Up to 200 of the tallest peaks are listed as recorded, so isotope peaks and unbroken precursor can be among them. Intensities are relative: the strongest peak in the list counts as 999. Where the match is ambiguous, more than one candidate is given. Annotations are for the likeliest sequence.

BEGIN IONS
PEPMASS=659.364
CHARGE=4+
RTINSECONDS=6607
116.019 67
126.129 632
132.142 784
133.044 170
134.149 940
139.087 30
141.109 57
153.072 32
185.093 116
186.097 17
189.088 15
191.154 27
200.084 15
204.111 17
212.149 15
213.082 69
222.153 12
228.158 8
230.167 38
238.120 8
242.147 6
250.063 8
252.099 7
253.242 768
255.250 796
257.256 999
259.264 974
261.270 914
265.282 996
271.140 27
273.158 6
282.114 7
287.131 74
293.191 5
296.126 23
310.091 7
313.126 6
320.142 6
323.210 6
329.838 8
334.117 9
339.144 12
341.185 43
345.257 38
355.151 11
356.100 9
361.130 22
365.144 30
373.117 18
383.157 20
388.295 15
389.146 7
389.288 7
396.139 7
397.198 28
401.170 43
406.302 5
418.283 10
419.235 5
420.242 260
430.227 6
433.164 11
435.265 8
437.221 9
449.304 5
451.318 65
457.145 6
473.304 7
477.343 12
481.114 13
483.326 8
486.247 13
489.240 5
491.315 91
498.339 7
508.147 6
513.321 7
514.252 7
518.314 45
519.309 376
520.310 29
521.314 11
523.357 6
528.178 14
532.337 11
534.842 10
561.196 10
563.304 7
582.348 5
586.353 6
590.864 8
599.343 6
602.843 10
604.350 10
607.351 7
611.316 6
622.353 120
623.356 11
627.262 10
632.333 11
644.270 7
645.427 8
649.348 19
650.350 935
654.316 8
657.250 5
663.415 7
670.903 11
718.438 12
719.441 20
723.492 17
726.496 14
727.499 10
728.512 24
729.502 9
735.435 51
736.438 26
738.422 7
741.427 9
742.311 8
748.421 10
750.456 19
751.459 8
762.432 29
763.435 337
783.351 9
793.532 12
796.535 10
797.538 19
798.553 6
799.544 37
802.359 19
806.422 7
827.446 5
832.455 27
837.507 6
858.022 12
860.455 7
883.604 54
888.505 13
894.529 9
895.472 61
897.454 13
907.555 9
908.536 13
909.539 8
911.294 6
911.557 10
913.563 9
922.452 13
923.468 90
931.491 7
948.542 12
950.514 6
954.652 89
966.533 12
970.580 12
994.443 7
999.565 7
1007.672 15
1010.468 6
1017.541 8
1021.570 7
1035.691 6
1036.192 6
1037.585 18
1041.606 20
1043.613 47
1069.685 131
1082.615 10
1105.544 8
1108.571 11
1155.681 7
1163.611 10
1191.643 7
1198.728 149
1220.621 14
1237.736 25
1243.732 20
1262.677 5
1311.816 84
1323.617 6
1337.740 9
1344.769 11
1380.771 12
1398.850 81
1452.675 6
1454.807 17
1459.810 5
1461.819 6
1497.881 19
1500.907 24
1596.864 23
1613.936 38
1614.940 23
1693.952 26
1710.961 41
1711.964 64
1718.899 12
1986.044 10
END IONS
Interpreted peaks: 451.318 = y1 +K[+304.2071]; 954.652 = y3 +AK[+304.2071]; 1069.685 = y4 +D; 1198.728 = y5 +E; 1311.816 = y6 +L; 1398.850 = y7 +S; 750.456 = y8^2+ +T; 1711.964 = y10 +PD; 420.242 = b1 +[+304.2071]-D; 519.309 = b2 +V; 650.350 = b3 +M; 763.435 = b4 +I; 923.468 = b5 +C[+57.0215]; 1323.617 = b9; 590.864 = y5-H2O^2+; 1693.952 = y10-H2O; 632.333 = b3-H2O; 491.315 = a2; 622.353 = a3; 735.435 = a4; 895.472 = a5; 373.117 = internal C[+57.0215]PD; 514.252 = internal PDTSL; 748.421 = internal EDAK[+304.2071]; 133.044 = immonium C(cam); 126.129 = tag reporter; 132.142 = tag reporter; 134.149 = tag reporter; 520.310 = b2 isotope; 521.314 = b2 2nd isotope; 623.356 = a3 isotope; 736.438 = a4 isotope
Proposed peptide: [+304.2071]-DVMIC[+57.0215]PDTSLEDAK[+304.2071]K[+304.2071]
ID confidence: 0.99
PTMs: a TMTpro tag on the N-terminus, carbamidomethylation on C5, a TMTpro tag on K14 and a TMTpro tag on K15 | Elemental formula: C95[13C]21H195N21[15N]6O36S2 | Calculated mass: 2633.4226 Da | Share of listed intensity explained: 42% | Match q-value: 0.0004 | Taxon: Cricetulus griseus | Residues whose order the peaks leave open: P6-D7, A13-K14

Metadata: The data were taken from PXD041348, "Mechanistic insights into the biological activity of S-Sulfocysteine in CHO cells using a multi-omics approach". Sampled organism(s): Cricetulus griseus. The study examines how S-sulfocysteine, a cysteine derivative used in feeds, is taken up and metabolized by antibody-producing CHO-K1 GS cells during a fed-batch process. Cells fed cysteine or S-sulfocysteine were sampled over culture days for metabolomics and TMT-based proteomics. These runs are high-pH fractions of one TMT-multiplexed day-10 proteome sample. Sample conditions: run type: fraction series; strain: CHO-K1 GS; material: cells; extract: tryptic peptides, high pH reversed-phase fraction; fraction: fraction 2. Proteins were digested with trypsin. Which instrument? timsTOF Pro.